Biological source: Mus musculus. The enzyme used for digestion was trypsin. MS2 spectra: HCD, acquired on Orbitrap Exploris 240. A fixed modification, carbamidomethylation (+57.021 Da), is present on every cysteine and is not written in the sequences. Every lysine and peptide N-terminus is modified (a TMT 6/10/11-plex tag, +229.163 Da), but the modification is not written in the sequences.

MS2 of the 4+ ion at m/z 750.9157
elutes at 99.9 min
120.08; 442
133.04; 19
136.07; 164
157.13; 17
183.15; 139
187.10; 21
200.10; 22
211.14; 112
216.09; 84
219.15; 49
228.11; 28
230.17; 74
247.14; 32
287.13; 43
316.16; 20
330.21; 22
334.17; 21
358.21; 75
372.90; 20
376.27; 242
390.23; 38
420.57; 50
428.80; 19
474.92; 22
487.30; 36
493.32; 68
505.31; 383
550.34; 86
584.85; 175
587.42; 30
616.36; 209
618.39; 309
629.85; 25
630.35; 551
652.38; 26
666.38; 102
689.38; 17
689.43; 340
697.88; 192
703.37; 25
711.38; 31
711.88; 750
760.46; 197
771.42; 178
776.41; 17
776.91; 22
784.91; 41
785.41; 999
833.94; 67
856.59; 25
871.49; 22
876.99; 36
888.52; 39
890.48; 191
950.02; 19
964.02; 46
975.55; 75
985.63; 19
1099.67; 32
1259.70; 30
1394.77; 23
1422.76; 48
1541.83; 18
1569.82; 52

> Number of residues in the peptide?
The peptide has 20 residues.

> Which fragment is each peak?
y1 +K 376.27; y2 +E 505.31; y3 +L 618.39; y4 +A 689.43; y5 +A 760.46; y6 +Q 888.52; y7 +S 975.55; b1 +K 587.42; b4 +LGV 856.59; b4++ 428.80; b5 +E 985.63; b5++ 493.32; b6 +N 1099.67; b6++ 550.34; b7 +C 1259.70; b7++ 630.35; b8 +Y 1422.76; b8++ 711.88; b9 +F 1569.82; b9++ 785.41; b10++ +P 833.94; b11++ +I 890.48; b12++ +F 964.02; y2-H2O 487.30; y6-NH3 871.49; b8-NH3++ 703.37; b9-H2O++ 776.41; b9-NH3++ 776.91; a8 1394.77; a9 1541.83; internal PI-CO 183.15; internal VS 187.10; internal QA 200.10; internal PI 211.14; internal SQ 216.09; internal FV-CO 219.15; internal FV 247.14; internal SQA 287.13; internal FVS-H2O 316.16; internal FVS 334.17; internal FPI 358.21; immonium F 120.08; immonium C(cam) 133.04; immonium Y 136.07; intact tag 230.17

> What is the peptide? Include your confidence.
- KLGVENCYFPIFVSQAALEK, 0.99